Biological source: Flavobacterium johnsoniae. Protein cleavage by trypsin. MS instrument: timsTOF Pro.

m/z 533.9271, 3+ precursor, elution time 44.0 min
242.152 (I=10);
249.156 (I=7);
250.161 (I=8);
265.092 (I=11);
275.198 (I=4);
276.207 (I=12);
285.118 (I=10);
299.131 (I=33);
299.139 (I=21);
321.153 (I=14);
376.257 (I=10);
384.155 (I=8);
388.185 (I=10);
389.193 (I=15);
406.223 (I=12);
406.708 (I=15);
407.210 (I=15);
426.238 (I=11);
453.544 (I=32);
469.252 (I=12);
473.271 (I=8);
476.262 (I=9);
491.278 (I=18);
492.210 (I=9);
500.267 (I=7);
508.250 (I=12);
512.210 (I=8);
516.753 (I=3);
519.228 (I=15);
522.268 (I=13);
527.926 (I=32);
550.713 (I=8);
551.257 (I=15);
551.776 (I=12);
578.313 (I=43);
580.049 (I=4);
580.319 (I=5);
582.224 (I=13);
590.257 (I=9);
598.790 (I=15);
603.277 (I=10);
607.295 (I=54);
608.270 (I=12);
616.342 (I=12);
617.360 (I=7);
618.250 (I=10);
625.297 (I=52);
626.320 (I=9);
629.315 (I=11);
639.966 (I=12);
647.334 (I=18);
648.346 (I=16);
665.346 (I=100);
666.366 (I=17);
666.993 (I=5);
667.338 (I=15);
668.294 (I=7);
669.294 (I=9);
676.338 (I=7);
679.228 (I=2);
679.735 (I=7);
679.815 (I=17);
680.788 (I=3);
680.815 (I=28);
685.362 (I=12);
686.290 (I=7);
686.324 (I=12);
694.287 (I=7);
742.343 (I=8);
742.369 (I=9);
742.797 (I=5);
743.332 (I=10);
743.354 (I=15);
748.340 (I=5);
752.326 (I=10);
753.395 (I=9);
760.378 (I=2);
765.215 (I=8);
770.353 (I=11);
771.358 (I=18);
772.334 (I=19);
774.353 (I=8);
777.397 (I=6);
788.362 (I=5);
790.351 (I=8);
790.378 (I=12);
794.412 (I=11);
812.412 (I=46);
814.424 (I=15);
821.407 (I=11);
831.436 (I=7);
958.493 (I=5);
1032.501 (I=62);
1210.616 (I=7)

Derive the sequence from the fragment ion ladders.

The 3+ precursor at m/z 533.9271 corresponds to a neutral mass of 1598.759 Da.

The y series is read from the C-terminus and starts from water plus a proton (19.018):
y 376.257: +357.239 = a gap of unknown composition
y 491.278: +115.021 = D
y 578.313: +87.035 = S
y 665.346: +87.033 = S
y 812.412: +147.066 = F
y 1032.501: +220.089 = tentatively G + Y, order unknown
Taking the last y ion from MH+ leaves 567.27 = a gap of unknown composition

Here is the b series, read from the N-terminus and starting from a proton (1.007):
b2 242.152: +241.145 = tentatively L/I + Q, order unknown
b 625.297: +383.145 = a gap of unknown composition
b 788.362: +163.065 = Y

Between the cleavages of b 242.152 and y 1032.501, by the precursor mass: 326.12 = perhaps Y + Y
Between the cleavages of b 625.297 and y 1032.501, by the precursor mass: 57.02 = G

Result: {241.145}{326.12}GYFSSD{357.239}, incomplete where a mass is shown.

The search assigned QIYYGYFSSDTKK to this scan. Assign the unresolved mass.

The gap of 241.145 is QI, calculated 241.143.
The gap of 326.12 is YY, calculated 326.127.
The gap of 357.239 is TKK, calculated 357.238.
Peptide mass: 1598.762 Da (calculated).

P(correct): 0.99
Matched peaks: {"665.346": "y6", "1032.501": "y9", "607.295": "b5-18", "625.297": "b5", "812.412": "y7", "578.313": "y5", "453.544": "y11^3", "527.926": "precursor-18^3", "491.278": "y4", "647.334": "y6-18", "679.815": "y11^2", "406.708": "y7^2", "407.210": "y7^2 iso1", "551.257": "b4-17", "608.270": "b5-17", "770.353": "b6-18", "794.412": "y7-18", "242.152": "b2", "388.185": "b3-17", "376.257": "y3", "473.271": "y4-18", "384.155": "internal YYG", "788.362": "b6", "516.753": "y9^2"}